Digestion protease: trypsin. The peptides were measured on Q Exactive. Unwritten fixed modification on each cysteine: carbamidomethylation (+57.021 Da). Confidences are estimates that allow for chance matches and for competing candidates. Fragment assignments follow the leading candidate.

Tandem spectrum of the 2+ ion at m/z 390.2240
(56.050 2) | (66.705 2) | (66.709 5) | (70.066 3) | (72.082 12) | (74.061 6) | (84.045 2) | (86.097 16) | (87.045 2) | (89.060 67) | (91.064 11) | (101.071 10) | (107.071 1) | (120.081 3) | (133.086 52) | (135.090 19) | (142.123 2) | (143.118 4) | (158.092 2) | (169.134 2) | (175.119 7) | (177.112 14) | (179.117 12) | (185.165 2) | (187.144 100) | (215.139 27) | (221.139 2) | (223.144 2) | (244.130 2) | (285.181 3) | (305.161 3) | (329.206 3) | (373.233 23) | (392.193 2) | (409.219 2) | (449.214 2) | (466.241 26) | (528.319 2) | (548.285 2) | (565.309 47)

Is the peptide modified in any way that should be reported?
No modifications to list.

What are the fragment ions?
{"175.119": "y1", "409.219": "y3", "466.241": "y4", "565.309": "y5", "215.139": "b2", "158.092": "y1-17", "305.161": "y2-17", "392.193": "y3-17", "449.214": "y4-17", "548.285": "y5-17", "74.061": "a1", "187.144": "a2", "244.130": "internal VGS", "72.082": "V immonium", "86.097": "L/I immonium", "120.081": "F immonium"}

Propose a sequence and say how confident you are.
TLVGSFR
Confidence in the match: 99%

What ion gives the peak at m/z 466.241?
m/z: 466.241 | Ion: y4 | Description: the last 4 residues (GSFR), charge 1+

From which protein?
Phytase (MXAN_5326, Q1D1J7), residues 278 to 284.

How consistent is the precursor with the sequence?
Theoretical m/z 390.2241; mass error -0.4 ppm.

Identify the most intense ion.
The peak at m/z 187.144 belongs to a2, i.e. the first 2 residues (TL), charge 1+, minus CO.